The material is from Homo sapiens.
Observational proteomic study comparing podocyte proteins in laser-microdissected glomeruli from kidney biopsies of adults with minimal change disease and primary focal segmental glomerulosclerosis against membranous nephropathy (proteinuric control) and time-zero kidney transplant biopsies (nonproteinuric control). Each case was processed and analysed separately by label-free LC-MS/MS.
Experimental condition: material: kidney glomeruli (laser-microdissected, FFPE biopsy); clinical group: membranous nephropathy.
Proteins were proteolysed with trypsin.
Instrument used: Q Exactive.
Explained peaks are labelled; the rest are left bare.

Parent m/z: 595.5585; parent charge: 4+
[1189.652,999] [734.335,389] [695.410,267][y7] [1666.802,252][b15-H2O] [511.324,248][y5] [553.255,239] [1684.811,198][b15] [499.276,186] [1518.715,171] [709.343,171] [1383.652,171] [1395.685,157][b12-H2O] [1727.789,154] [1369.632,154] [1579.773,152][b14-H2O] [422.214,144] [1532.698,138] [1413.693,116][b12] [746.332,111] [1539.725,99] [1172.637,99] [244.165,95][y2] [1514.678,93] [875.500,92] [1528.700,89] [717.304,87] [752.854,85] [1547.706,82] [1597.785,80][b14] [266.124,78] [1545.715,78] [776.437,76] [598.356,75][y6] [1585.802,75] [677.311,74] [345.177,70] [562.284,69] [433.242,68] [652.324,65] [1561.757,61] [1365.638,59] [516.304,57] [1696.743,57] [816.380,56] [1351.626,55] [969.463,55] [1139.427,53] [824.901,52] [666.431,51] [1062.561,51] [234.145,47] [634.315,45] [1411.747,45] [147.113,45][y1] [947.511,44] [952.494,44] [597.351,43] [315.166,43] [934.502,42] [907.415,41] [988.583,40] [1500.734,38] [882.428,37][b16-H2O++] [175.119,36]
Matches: {"EDQSEDKKRPSLPSSPSPGLPK": "very likely"}
Mods: none
Error: -1.2 ppm
Explained intensity: 24%
Backbone bonds with an ion: 7 of 21
From protein: Transforming growth factor beta-1-induced transcript 1 protein (TGFB1I1, O43294)
Residues: 127-148
Measured neutral mass: 2378.205 Da
Residues the ladder does not order: E1-L12, P13-S14, P18-L20